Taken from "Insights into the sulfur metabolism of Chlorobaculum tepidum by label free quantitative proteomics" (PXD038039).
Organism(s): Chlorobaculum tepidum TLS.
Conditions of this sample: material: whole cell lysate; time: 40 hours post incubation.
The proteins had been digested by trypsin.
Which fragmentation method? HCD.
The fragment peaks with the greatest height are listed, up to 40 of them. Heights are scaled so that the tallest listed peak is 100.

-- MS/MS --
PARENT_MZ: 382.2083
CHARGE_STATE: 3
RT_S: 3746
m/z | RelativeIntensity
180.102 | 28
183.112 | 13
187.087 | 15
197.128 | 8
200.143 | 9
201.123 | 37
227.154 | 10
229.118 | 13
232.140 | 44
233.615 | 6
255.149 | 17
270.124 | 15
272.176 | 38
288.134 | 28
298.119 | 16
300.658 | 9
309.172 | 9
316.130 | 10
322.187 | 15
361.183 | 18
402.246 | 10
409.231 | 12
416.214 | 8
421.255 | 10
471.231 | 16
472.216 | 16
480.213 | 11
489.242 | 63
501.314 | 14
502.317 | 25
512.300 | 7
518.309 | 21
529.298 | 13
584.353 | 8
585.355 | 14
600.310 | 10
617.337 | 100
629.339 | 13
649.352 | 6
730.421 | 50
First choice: VEWIKQEGR, probability 99%
PTMs: none
Calculated monoisotopic mass: 1143.6037 Da
Precursor error: -0.5 ppm
Explained intensity: 56%
Cleavages seen: 6 of 8
Organism: Chlorobaculum tepidum
Precursor neutral mass: 1143.603 Da
Marked peaks:
| m/z | ion |
|---|---|
| 201.123 | a2 |
| 229.118 | b2 |
| 232.140 | y2 |
| 288.134 | internal-EW-CO |
| 298.119 | internal-EW-H2O |
| 300.658 | y5-NH3²⁺ |
| 309.172 | y5²⁺ |
| 316.130 | internal-EW |
| 361.183 | y3 |
| 471.231 | y4-H2O |
| 472.216 | y4-NH3 |
| 489.242 | y4 |
| 600.310 | y5-NH3 |
| 617.337 | y5 |
| 730.421 | y6 |